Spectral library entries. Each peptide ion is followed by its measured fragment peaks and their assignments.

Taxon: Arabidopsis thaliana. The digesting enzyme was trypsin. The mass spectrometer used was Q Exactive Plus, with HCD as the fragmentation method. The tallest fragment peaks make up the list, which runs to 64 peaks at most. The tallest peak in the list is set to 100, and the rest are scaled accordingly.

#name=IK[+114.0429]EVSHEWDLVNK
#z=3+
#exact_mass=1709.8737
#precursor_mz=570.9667
Masse 110.071 Int. 54 <immonium H>
Masse 115.086 Int. 13
Masse 120.081 Int. 37
Masse 129.102 Int. 100 <y1-H2O>
Masse 130.086 Int. 23 <y1-NH3>
Masse 136.075 Int. 43
Masse 141.102 Int. 14
Masse 147.112 Int. 40 <y1>
Masse 157.134 Int. 16
Masse 159.091 Int. 18 <immonium W>
Masse 169.133 Int. 15
Masse 175.119 Int. 31
Masse 183.149 Int. 13
Masse 187.144 Int. 61
Masse 197.128 Int. 15
Masse 199.180 Int. 17
Masse 201.123 Int. 14
Masse 207.112 Int. 13
Masse 214.118 Int. 16
Masse 215.138 Int. 25
Masse 226.118 Int. 32
Masse 227.102 Int. 20
Masse 244.129 Int. 20 <y2-NH3>
Masse 261.155 Int. 52 <y2>
Masse 271.140 Int. 48
Masse 356.228 Int. 13 <b2>
Masse 373.696 Int. 65
Masse 390.711 Int. 31
Masse 404.718 Int. 25 <b6++>
Masse 464.243 Int. 34
Masse 469.241 Int. 32 <b7++>
Masse 473.306 Int. 18 <y4>
Masse 486.266 Int. 13
Masse 520.762 Int. 14 <y8++>
Masse 530.269 Int. 15
Masse 532.953 Int. 13
Masse 533.278 Int. 15
Masse 550.267 Int. 24
Masse 551.955 Int. 43
Masse 555.285 Int. 15
Masse 564.278 Int. 15 <y9++>
Masse 564.966 Int. 17 <p-H2O+++>
Masse 599.834 Int. 14
Masse 619.793 Int. 57 <b9++>
Masse 643.356 Int. 22
Masse 649.348 Int. 22
Masse 662.338 Int. 15
Masse 668.368 Int. 25
Masse 669.317 Int. 21
Masse 669.828 Int. 16 <y11-NH3++>
Masse 671.373 Int. 14 <b5>
Masse 676.336 Int. 25 <b10++>
Masse 678.334 Int. 51 <y11++>
Masse 682.388 Int. 48
Masse 746.386 Int. 73
Masse 753.423 Int. 19
Masse 774.413 Int. 31 <y6>
Masse 780.408 Int. 17
Masse 798.917 Int. 14
Masse 799.403 Int. 42 <y12++>
Masse 817.422 Int. 33
Masse 903.459 Int. 18 <y7>
Masse 927.488 Int. 13
Masse 965.497 Int. 18
END
Conf.: near certain

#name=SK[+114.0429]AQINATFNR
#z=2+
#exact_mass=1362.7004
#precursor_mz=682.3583
Masse 110.071 Int. 9
Masse 120.081 Int. 10 <immonium F>
Masse 124.970 Int. 4
Masse 129.102 Int. 19
Masse 136.076 Int. 13
Masse 141.102 Int. 7
Masse 143.824 Int. 4
Masse 147.113 Int. 5
Masse 159.341 Int. 4
Masse 175.118 Int. 17 <y1>
Masse 197.094 Int. 5
Masse 199.179 Int. 5
Masse 223.155 Int. 7
Masse 227.173 Int. 5
Masse 243.145 Int. 8
Masse 251.149 Int. 16
Masse 253.129 Int. 6
Masse 271.140 Int. 26
Masse 272.139 Int. 4 <y2-NH3>
Masse 289.161 Int. 5 <y2>
Masse 295.140 Int. 10
Masse 312.114 Int. 4
Masse 330.176 Int. 24 <b2>
Masse 342.177 Int. 8
Masse 346.221 Int. 4
Masse 364.232 Int. 7
Masse 383.200 Int. 5 <b3-H2O>
Masse 401.213 Int. 18 <b3>
Masse 436.227 Int. 6 <y3>
Masse 477.319 Int. 6
Masse 529.274 Int. 8 <b4>
Masse 537.280 Int. 9 <y4>
Masse 608.311 Int. 19 <y5>
Masse 609.730 Int. 6
Masse 625.333 Int. 11 <b5-NH3>
Masse 639.352 Int. 6
Masse 642.348 Int. 11 <b5>
Masse 656.324 Int. 5
Masse 661.019 Int. 5
Masse 672.834 Int. 9
Masse 673.852 Int. 8 <p-NH3++>
Masse 722.354 Int. 44 <y6>
Masse 735.410 Int. 6
Masse 757.392 Int. 12
Masse 758.393 Int. 14
Masse 810.864 Int. 11
Masse 827.434 Int. 6 <b7>
Masse 835.432 Int. 31 <y7>
Masse 836.452 Int. 7
Masse 918.470 Int. 5
Masse 928.468 Int. 6 <b8>
Masse 947.474 Int. 6
Masse 963.501 Int. 38 <y8>
Masse 999.571 Int. 9
Masse 1034.536 Int. 100 <y9>
Masse 1112.651 Int. 13
Masse 1186.519 Int. 6
END
Conf.: near certain

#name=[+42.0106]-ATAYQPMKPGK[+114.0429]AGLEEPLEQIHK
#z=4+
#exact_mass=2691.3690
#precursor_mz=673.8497
Masse 101.071 Int. 16 <immonium Q>
Masse 110.071 Int. 11 <immonium H>
Masse 114.055 Int. 11 <b1>
Masse 129.102 Int. 44 <y1-H2O>
Masse 136.075 Int. 79 <immonium Y>
Masse 145.097 Int. 15 <int(TA-CO)>
Masse 147.112 Int. 13 <y1>
Masse 153.102 Int. 8
Masse 173.092 Int. 14 <int(TA)>
Masse 181.097 Int. 34
Masse 197.092 Int. 63 <b2-H2O>
Masse 201.105 Int. 14 <int(PM-CO)>
Masse 207.113 Int. 15 <int(AY-CO)>
Masse 215.102 Int. 53 <b2>
Masse 229.100 Int. 14 <int(PM)>
Masse 235.107 Int. 10 <int(AY)>
Masse 240.134 Int. 25
Masse 258.144 Int. 7 <a3>
Masse 260.142 Int. 13 <int(MK)>
Masse 266.160 Int. 8 <y2-H2O>
Masse 268.129 Int. 100 <b3-H2O>
Masse 275.102 Int. 12
Masse 284.171 Int. 20 <y2>
Masse 286.139 Int. 96 <b3>
Masse 292.128 Int. 49 <int(YQ)>
Masse 336.154 Int. 9 <int(TAY)>
Masse 357.195 Int. 20 <int(PMK)>
Masse 363.165 Int. 8 <int(AYQ)>
Masse 432.750 Int. 54 <y7++>
Masse 449.201 Int. 20 <b4>
Masse 468.251 Int. 9
Masse 488.266 Int. 14 <y8-H2O++>
Masse 497.776 Int. 10
Masse 525.322 Int. 9
Masse 562.299 Int. 12
Masse 617.818 Int. 7
Masse 626.821 Int. 26
Masse 638.358 Int. 10 <int(PGK[+114.0429]AGL)>
Masse 654.357 Int. 20 <y5>
Masse 681.843 Int. 7
Masse 682.349 Int. 10
Masse 700.041 Int. 7
Masse 700.373 Int. 12
Masse 706.044 Int. 76 <y18+++>
Masse 742.726 Int. 24
Masse 743.059 Int. 41
Masse 767.431 Int. 16 <y6>
Masse 803.426 Int. 7 <y13++>
Masse 824.441 Int. 7
Masse 864.492 Int. 82 <y7>
Masse 871.965 Int. 8
Masse 880.469 Int. 47 <y15++>
Masse 896.444 Int. 17
Masse 944.519 Int. 12 <y16++>
Masse 975.526 Int. 8 <y8-H2O>
Masse 985.502 Int. 7
Masse 993.531 Int. 17 <y8>
Masse 994.540 Int. 18 <y8 iso1>
Masse 1010.041 Int. 7 <y17++>
Masse 1058.565 Int. 66 <y18++>
Masse 1122.577 Int. 19 <y9>
Masse 1252.635 Int. 17
Masse 1292.680 Int. 7 <y11>
Masse 1363.695 Int. 8
END
Conf.: very likely